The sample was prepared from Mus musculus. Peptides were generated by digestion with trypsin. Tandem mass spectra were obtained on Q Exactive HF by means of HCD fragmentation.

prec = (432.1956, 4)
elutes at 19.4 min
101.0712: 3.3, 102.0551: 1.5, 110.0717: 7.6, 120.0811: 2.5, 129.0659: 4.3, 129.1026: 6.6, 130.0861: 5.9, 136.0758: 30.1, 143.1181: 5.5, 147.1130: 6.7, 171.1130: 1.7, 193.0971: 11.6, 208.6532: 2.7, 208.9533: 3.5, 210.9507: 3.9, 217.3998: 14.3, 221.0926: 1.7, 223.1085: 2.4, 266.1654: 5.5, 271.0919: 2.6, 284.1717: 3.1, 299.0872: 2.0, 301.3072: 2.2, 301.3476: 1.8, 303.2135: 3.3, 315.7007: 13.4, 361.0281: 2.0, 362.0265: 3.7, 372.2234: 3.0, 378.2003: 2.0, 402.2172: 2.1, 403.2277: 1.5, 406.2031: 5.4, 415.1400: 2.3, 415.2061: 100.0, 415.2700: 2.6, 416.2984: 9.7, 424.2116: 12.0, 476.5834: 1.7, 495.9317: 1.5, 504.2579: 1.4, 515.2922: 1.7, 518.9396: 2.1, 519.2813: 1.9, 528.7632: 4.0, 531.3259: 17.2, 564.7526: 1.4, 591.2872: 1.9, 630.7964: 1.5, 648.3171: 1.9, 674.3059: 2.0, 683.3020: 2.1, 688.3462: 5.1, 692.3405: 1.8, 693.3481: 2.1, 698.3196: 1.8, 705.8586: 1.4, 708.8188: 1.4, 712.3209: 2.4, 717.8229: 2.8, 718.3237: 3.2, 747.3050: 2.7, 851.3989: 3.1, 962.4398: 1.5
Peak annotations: 147.1130 is y1 | 284.1717 is y2 | 504.2579 is y4 | 591.2872 is y5 | 688.3462 is y6 | 851.3989 is y7 | 630.7964 is y11^2 | 674.3059 is y12^2 | 717.8229 is y13^2 | 129.0659 is b2 | 747.3050 is b8 | 129.1026 is y1-H2O | 130.0861 is y1-NH3 | 962.4398 is y8-NH3 | 708.8188 is y13-H2O^2 | 101.0712 is a2 | 110.0717 is imm. H | 136.0758 is imm. Y | 718.3237 is y13^2+i
Call: AGYSSGSHQYPSGYHK
Assignment confidence: almost certain
Monoisotopic mass: 1724.7543 Da; Matched intensity: 26%; Bonds covered: 11 of 15; From protein: Serine/threonine-protein kinase PAK 5 (Pak5, Q8C015); Position in protein: 364-379; Residues whose order the peaks leave open: A1-G2, G6-H8, G13-Y14